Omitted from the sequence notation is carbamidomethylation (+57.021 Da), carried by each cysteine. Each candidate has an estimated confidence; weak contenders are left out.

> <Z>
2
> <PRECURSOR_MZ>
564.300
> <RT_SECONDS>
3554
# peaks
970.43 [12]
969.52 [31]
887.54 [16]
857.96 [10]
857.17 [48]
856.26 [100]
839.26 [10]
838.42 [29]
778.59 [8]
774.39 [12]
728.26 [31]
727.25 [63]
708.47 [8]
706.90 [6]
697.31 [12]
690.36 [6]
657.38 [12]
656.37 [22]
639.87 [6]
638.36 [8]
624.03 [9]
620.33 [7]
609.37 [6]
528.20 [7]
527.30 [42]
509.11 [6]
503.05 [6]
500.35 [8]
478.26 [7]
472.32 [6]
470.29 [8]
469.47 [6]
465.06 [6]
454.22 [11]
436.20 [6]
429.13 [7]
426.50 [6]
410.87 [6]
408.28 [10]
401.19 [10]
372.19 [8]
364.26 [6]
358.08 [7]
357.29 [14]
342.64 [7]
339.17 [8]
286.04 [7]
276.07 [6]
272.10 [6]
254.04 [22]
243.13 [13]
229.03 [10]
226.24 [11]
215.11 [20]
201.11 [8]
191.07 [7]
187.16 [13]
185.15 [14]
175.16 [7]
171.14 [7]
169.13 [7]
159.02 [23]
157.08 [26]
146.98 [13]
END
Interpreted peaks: {"y1": 175.16, "y6": 727.25, "y6++": 364.26, "b3": 401.19, "y1-H2O": 157.08, "b2-H2O or y2-H2O": 254.04, "b7-H2O or y7-H2O": 838.42, "y7 or b7": 856.26, "y6 isotope": 728.26}
Candidate sequences: {"DREKQQAPR": 0.60, "SSPEIQEPIK": 0.05, "anything else": 0.35}
Precursor neutral mass: 1126.585 Da

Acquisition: Digest: trypsin. How were the spectra acquired? On Orbitrap Fusion, using HCD. The fragment scans are low resolution (about ±0.5 m/z).